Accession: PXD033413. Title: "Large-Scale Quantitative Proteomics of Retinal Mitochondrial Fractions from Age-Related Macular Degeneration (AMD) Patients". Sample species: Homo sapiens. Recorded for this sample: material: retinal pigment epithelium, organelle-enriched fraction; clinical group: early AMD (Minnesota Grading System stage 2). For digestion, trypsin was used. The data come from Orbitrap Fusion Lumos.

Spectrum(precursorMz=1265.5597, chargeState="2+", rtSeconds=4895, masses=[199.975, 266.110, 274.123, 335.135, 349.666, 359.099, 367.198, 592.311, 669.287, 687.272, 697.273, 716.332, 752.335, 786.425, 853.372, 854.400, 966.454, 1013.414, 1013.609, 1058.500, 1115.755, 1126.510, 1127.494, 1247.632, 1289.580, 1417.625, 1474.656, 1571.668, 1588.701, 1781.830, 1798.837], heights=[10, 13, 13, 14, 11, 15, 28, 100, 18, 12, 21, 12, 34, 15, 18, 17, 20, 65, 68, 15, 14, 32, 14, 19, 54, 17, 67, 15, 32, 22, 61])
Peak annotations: 274.123 -> internal LC[+57.0215], 367.198 -> y3, 592.311 -> y5, 752.335 -> y6, 853.372 -> y7, 1013.414 -> y8, 1126.510 -> y9, 1289.580 -> y10, 1417.625 -> y11, 1474.656 -> y12, 1571.668 -> y13-NH3, 1588.701 -> y13, 1781.830 -> y15-NH3, 1798.837 -> y15
Candidates:
1) GALC[+57.0215]DTNPLNGQYIC[+57.0215]TC[+57.0215]PQGYK, very high, 99%
Mods: carbamidomethylation on C4, carbamidomethylation on C15 and carbamidomethylation on C17
Elemental formula: C106H164N30O36S3
Calculated mass: 2529.1087 Da
Intensity explained: 64%
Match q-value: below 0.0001
Source protein: Neurogenic locus notch homolog protein 2 (NOTCH2, Q04721)
Species: Homo sapiens
Neutral mass: 2529.105 Da
Order taken from the database: G1-N7, P8-L9, P18-Q19, G20-K22